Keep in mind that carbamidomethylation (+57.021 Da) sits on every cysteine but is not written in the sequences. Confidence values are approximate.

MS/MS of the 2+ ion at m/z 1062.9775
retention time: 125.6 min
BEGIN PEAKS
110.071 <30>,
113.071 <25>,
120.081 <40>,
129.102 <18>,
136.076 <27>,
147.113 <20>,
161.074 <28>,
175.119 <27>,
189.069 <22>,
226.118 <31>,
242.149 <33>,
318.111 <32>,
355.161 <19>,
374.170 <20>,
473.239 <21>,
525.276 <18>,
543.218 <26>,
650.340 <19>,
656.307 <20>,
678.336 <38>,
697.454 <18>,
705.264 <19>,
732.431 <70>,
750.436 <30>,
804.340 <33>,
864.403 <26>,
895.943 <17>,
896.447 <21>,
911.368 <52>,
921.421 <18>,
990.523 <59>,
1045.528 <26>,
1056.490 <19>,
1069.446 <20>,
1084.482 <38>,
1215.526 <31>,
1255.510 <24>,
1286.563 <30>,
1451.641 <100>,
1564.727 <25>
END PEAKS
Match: GMEGSVLPVWSAHGEGYMAF (90%)
Chemical formula: C96H137N23O28S2
Explained intensity: 41%
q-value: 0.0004
Taxon: Mus musculus
Measured neutral mass: 2123.940 Da
Assignments:
BEGIN PEAKS
110.071 <30> "imm(H)",
113.071 <25> "?",
120.081 <40> "imm(F)",
129.102 <18> "?",
136.076 <27> "imm(Y)",
147.113 <20> "?",
161.074 <28> "a2+",
175.119 <27> "?",
189.069 <22> "b2+",
226.118 <31> "?",
242.149 <33> "?",
318.111 <32> "b3+",
355.161 <19> "?",
374.170 <20> "?",
473.239 <21> "?",
525.276 <18> "?",
543.218 <26> "b6-H2O+",
650.340 <19> "?",
656.307 <20> "b7-H2O+",
678.336 <38> "internal PVWSAH",
697.454 <18> "?",
705.264 <19> "?",
732.431 <70> "?",
750.436 <30> "?",
804.340 <33> "?",
864.403 <26> "?",
895.943 <17> "?",
896.447 <21> "?",
911.368 <52> "y8+",
921.421 <18> "?",
990.523 <59> "?",
1045.528 <26> "?",
1056.490 <19> "?",
1069.446 <20> "y10+",
1084.482 <38> "?",
1215.526 <31> "?",
1255.510 <24> "y11+",
1286.563 <30> "?",
1451.641 <100> "y13+",
1564.727 <25> "y14+"
END PEAKS

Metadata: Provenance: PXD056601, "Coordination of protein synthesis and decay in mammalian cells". Taxonomy: Mus musculus. Digest: trypsin. Instrument: Orbitrap Exploris 480; fragmentation: HCD.